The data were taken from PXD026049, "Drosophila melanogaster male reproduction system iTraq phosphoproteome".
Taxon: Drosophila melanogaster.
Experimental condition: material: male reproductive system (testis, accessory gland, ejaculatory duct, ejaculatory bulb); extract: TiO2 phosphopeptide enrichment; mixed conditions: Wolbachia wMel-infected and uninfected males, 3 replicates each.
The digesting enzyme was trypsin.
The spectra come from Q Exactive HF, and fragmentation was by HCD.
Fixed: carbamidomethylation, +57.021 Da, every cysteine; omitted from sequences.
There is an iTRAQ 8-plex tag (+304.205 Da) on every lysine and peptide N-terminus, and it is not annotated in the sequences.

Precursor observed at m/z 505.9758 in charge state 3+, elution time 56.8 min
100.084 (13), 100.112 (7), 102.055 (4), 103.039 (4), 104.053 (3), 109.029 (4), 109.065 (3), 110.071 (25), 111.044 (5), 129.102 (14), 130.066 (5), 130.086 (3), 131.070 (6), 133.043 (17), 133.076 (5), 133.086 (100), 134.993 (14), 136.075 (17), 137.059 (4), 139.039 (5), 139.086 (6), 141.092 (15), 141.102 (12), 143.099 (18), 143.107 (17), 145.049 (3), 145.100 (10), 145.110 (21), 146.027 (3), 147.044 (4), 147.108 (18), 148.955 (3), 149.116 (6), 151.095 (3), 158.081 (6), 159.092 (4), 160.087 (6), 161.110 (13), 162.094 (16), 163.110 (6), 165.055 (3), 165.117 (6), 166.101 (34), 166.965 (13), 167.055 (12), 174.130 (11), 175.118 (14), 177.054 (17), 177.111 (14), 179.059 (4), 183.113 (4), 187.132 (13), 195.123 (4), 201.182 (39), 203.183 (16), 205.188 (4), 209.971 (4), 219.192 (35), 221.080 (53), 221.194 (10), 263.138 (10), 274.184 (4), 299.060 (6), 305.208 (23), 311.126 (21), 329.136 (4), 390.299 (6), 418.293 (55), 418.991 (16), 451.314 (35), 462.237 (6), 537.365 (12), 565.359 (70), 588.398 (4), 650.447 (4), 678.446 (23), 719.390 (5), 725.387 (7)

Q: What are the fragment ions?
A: imm. C(cam) (133.043), whole tag (305.208), a1 (390.299), b1 (418.293), y1 (451.314), a2 (537.365), b2 (565.359), a3 (650.447), b3 (678.446), y3 (725.387)

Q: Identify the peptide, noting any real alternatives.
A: LFIICNK
ID confidence: 0.90
Alternatives: nothing close

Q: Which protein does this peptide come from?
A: RE70333p (cg1316, Q9VZE4), residues 30 to 36.